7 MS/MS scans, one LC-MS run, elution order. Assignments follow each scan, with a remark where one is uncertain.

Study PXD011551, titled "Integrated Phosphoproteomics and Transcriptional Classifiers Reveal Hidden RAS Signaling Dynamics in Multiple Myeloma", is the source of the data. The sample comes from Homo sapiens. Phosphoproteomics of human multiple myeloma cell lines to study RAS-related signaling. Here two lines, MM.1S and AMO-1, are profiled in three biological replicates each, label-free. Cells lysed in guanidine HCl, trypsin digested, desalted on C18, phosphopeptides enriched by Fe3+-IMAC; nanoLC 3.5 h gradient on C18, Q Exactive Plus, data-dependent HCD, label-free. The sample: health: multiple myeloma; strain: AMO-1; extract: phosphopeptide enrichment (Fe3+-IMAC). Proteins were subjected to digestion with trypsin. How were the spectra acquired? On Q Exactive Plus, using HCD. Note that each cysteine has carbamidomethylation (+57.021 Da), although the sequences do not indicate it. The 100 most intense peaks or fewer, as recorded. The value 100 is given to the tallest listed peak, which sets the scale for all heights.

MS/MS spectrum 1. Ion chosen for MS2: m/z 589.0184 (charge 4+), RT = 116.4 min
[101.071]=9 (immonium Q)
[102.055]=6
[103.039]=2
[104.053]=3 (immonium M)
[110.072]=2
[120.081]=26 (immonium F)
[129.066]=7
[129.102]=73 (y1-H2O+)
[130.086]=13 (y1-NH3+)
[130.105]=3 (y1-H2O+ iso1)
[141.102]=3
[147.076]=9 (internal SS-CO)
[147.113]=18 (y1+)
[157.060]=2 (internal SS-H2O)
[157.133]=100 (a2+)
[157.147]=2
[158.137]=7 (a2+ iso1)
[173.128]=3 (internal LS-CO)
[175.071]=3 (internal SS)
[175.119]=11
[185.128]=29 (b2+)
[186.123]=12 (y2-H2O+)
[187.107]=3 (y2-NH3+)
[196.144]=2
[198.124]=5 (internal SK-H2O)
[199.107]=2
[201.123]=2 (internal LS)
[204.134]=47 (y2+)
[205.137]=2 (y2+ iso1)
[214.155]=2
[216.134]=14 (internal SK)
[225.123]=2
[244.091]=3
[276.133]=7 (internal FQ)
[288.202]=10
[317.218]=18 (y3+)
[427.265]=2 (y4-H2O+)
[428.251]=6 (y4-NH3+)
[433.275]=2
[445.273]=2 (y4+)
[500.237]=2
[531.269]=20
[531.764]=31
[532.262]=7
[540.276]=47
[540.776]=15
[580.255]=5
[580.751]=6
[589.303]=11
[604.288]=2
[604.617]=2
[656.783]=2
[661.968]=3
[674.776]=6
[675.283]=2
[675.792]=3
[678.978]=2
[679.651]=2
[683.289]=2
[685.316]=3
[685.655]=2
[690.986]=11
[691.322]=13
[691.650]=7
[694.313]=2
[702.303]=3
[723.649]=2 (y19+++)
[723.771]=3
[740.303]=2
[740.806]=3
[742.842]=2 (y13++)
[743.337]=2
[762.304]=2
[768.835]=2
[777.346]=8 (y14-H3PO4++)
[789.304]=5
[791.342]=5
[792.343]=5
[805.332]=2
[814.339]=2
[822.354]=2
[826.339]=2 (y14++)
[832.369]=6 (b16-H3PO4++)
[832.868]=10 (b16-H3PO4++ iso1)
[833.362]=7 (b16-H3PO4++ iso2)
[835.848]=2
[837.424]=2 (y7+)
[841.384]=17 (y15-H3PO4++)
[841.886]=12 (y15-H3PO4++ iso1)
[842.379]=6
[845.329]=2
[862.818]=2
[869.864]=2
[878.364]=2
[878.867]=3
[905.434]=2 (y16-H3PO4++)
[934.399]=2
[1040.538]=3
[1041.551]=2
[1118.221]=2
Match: ALSSSKQS[Phospho]SSSRDDNMFQIGK
P(correct): 80%
Lower-ranked matches: ALSSSKQSS[Phospho]SSRDDNMFQIGK, 10%; ALSSSKQSSS[Phospho]SRDDNMFQIGK, 5%; ALSSSKQSSSS[Phospho]RDDNMFQIGK, 5%

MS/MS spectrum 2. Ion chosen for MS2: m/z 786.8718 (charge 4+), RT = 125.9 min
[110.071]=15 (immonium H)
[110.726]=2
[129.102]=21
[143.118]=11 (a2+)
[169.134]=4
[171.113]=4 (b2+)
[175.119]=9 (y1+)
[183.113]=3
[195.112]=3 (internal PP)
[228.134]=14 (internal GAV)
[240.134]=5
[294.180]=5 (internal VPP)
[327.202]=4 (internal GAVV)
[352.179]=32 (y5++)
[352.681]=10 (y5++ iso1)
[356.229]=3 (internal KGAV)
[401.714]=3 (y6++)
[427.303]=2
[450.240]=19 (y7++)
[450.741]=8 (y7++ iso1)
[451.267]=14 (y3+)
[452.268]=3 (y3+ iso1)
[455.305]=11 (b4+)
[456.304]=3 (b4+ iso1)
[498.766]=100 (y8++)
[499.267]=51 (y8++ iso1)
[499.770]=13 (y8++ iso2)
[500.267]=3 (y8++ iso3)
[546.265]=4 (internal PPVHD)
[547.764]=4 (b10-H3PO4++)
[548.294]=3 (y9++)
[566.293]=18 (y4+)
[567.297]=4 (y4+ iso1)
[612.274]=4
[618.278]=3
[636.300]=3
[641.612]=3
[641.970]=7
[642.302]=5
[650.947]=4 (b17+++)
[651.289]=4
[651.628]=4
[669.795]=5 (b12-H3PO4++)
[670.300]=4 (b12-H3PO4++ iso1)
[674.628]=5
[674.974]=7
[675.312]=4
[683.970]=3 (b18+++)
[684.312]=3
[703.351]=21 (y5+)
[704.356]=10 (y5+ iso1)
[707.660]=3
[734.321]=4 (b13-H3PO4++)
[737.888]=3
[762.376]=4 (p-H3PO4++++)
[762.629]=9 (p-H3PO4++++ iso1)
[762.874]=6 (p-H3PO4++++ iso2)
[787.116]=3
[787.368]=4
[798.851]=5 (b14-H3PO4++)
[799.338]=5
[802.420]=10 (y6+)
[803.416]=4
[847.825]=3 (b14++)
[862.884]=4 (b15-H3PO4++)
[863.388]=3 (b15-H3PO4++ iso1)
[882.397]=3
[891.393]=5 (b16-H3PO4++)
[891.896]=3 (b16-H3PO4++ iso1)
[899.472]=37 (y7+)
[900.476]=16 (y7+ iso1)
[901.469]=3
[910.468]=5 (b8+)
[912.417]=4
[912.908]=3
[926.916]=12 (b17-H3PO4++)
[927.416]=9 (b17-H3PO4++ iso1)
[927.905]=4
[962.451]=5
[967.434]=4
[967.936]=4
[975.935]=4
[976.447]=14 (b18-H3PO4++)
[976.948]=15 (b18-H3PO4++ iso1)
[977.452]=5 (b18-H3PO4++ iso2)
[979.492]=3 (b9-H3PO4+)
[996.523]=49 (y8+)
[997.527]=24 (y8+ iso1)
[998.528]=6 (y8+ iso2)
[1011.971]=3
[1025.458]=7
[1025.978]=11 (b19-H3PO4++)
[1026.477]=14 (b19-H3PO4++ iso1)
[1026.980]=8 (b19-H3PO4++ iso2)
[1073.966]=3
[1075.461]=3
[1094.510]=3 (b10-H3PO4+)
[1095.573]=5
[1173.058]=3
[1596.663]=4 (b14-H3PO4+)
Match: AVKRPNEDS[Phospho]DEDEEKGAVVPPVHDIYR
P(correct): 99%

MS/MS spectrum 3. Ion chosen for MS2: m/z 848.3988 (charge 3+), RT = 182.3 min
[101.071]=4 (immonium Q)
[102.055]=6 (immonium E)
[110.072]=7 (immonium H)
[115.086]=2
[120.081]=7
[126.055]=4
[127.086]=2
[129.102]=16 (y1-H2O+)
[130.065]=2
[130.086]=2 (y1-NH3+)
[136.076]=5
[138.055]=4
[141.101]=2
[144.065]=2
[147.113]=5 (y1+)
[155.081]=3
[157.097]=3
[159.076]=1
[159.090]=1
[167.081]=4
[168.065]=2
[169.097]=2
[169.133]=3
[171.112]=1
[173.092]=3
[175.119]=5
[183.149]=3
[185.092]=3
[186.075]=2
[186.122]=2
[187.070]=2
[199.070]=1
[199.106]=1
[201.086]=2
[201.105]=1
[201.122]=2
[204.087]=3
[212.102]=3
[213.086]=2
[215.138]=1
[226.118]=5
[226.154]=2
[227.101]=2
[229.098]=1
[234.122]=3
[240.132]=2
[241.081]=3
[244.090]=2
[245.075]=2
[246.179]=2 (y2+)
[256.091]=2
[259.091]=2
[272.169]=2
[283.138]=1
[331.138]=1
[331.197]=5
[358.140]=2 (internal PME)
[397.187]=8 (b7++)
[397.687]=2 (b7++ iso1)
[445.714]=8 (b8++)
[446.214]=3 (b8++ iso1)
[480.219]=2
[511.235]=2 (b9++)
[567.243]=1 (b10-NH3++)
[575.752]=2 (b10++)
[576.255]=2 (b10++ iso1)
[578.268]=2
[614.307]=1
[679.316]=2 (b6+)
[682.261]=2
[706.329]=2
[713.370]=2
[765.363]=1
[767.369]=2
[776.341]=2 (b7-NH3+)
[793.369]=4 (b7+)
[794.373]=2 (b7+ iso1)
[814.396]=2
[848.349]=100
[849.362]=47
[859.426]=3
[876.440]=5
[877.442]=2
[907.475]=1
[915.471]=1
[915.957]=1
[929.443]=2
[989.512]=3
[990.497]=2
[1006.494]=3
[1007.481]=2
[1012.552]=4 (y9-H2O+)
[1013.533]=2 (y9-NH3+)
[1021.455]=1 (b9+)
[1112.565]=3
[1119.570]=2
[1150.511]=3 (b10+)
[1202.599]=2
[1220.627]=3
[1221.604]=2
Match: REGHAQNPMEPS[Phospho]VPQLSLMDVK
P(correct): 55%
Lower-ranked matches: REGHAQNPMEPSVPQLS[Phospho]LMDVK, 35%

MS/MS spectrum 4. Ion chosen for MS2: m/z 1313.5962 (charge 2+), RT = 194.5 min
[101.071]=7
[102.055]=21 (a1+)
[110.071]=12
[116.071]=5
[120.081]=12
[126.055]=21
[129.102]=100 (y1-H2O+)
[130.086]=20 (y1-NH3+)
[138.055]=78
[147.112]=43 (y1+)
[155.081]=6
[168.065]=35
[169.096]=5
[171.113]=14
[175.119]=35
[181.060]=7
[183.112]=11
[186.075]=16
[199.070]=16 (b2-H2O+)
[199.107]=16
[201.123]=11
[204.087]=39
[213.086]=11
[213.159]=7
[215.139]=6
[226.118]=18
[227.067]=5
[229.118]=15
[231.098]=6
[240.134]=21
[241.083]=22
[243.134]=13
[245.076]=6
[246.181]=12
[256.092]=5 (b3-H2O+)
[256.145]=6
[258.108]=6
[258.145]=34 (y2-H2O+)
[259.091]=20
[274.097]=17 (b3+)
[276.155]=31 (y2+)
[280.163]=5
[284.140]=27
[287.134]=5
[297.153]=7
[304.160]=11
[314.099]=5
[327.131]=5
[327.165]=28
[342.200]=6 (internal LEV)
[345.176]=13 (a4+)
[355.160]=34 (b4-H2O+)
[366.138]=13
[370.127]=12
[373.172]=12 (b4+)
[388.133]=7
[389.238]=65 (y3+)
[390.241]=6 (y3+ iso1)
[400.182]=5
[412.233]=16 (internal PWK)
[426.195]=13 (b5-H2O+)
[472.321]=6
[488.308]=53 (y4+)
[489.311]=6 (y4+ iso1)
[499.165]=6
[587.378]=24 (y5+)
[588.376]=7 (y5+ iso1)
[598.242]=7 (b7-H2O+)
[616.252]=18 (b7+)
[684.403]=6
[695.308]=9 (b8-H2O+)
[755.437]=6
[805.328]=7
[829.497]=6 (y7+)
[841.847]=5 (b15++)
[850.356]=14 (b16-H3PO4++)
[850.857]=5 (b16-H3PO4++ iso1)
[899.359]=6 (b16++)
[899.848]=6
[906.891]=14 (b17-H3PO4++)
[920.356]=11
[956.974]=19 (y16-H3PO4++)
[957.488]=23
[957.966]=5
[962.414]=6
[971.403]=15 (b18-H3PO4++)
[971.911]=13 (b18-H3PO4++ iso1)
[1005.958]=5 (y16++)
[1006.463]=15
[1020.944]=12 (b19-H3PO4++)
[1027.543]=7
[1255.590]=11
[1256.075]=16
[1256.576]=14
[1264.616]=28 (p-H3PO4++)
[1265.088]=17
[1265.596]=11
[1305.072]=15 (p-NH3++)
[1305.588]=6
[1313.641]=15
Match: ESGVAGDPWKEET[Phospho]DTDLEVVLEK
P(correct): 55%
Lower-ranked matches: ESGVAGDPWKEETDT[Phospho]DLEVVLEK, 45%

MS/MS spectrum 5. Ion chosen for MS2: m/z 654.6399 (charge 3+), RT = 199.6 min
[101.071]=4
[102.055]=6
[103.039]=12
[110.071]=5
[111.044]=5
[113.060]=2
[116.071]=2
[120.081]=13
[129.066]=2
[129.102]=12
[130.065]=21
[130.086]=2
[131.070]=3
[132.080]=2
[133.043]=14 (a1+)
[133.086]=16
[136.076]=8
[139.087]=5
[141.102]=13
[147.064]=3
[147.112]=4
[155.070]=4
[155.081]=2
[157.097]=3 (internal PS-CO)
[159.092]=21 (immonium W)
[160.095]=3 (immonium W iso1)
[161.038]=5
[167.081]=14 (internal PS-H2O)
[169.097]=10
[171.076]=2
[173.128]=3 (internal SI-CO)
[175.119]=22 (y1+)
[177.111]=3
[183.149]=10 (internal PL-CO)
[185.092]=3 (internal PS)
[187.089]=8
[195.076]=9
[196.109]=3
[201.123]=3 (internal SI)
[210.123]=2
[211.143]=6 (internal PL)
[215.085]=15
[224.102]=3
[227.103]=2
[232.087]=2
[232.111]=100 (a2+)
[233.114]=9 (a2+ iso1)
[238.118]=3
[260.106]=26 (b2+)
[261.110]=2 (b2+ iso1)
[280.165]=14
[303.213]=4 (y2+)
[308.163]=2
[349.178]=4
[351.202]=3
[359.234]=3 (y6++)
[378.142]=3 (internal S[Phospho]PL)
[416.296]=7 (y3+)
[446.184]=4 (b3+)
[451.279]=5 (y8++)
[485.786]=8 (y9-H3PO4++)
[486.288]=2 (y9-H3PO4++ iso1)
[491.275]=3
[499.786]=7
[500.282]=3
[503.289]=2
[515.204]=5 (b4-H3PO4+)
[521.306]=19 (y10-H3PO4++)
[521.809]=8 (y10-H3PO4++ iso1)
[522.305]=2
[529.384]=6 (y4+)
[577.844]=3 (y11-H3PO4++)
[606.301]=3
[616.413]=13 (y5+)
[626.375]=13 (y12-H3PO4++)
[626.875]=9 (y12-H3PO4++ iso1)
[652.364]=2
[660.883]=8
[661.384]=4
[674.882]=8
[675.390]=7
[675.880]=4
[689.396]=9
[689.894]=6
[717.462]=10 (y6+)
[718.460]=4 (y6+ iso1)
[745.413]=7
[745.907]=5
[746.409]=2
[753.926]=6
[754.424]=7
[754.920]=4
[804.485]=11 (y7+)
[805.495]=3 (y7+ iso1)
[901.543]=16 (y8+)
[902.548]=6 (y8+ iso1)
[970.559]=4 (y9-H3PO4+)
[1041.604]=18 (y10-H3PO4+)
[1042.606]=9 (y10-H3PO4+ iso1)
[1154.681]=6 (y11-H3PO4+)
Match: CVWS[Phospho]PLAS[Phospho]PSTSILKR
P(correct): 99%

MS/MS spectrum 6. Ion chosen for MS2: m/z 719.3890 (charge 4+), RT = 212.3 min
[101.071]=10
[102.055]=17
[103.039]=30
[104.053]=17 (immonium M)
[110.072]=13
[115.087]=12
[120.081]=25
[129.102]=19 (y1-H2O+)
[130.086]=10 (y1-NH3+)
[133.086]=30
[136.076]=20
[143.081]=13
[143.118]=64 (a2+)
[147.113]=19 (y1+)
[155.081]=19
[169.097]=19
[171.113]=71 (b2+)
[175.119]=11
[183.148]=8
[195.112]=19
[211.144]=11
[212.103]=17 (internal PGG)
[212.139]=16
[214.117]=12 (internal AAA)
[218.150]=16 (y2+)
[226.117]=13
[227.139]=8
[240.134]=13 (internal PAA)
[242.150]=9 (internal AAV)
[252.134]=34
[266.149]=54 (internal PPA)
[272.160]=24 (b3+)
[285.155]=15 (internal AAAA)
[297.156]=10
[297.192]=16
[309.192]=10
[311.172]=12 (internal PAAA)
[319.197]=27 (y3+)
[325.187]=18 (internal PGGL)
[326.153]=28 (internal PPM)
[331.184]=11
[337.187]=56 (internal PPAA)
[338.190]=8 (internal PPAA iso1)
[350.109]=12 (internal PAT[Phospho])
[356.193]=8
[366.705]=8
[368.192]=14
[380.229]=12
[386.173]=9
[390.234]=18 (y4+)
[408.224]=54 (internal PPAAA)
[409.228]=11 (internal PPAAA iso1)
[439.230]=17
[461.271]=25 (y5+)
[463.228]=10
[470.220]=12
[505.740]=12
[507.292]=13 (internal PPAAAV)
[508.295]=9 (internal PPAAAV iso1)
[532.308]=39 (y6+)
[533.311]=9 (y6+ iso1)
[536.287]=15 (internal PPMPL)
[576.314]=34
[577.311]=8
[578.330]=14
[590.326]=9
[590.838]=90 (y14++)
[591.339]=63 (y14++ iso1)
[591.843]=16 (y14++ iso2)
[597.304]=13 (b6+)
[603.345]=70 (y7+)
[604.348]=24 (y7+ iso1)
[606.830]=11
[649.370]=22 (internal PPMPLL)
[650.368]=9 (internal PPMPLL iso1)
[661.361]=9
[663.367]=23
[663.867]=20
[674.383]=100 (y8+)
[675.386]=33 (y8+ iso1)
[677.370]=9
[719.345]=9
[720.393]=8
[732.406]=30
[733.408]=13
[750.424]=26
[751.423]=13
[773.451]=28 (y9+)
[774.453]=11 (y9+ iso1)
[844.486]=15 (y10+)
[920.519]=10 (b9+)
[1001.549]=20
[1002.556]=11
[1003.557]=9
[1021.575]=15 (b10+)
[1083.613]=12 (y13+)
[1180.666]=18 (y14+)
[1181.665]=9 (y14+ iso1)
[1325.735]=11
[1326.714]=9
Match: AVTPPMPLLTPAT[Phospho]PGGLPPAAAVAAAAATAK
P(correct): 90%
Lower-ranked matches: AVTPPMPLLT[Phospho]PATPGGLPPAAAVAAAAATAK, 10%

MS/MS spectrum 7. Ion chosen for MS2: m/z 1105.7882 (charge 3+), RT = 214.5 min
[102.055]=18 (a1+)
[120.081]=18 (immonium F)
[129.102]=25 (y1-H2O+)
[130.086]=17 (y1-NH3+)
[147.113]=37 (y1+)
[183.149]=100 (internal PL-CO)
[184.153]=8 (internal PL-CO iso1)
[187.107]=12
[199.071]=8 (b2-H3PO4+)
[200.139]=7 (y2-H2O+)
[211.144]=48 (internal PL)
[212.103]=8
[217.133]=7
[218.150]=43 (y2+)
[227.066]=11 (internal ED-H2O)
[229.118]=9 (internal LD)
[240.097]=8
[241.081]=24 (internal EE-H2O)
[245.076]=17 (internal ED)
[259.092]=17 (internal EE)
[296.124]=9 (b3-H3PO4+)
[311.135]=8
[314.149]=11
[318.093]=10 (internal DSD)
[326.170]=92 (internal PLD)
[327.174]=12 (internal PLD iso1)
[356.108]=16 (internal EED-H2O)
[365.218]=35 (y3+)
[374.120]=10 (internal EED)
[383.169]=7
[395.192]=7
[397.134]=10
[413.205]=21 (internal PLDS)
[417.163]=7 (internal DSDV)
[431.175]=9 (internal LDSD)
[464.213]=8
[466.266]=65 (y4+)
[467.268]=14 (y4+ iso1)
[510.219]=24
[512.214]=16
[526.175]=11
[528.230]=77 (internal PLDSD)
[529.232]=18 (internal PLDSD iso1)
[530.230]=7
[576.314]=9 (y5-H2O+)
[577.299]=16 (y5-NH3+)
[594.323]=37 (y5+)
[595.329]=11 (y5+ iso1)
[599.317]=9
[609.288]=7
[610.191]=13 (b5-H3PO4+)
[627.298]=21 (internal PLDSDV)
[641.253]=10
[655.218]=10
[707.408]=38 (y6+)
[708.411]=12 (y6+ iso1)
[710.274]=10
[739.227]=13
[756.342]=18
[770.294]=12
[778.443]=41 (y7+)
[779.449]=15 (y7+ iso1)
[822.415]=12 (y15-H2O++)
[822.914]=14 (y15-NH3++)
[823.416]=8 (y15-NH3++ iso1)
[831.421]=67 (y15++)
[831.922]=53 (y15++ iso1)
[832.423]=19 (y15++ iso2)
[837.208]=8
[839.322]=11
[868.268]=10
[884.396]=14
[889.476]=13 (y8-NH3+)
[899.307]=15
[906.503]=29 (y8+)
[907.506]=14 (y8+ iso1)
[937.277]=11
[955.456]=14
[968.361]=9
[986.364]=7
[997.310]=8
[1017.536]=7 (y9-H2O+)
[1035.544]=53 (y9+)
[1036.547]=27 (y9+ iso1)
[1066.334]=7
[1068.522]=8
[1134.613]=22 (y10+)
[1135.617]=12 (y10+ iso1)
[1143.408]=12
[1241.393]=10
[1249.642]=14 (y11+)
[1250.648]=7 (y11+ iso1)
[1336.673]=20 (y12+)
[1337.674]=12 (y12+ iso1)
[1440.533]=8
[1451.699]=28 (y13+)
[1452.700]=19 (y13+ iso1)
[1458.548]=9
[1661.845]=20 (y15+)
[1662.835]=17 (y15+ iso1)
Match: ES[Phospho]PFS[Phospho]SEEEEEDVPLDSDVEQALQTFAK
P(correct): 50%
Lower-ranked matches: ESPFS[Phospho]S[Phospho]EEEEEDVPLDSDVEQALQTFAK, 25%; ES[Phospho]PFSS[Phospho]EEEEEDVPLDSDVEQALQTFAK, 25%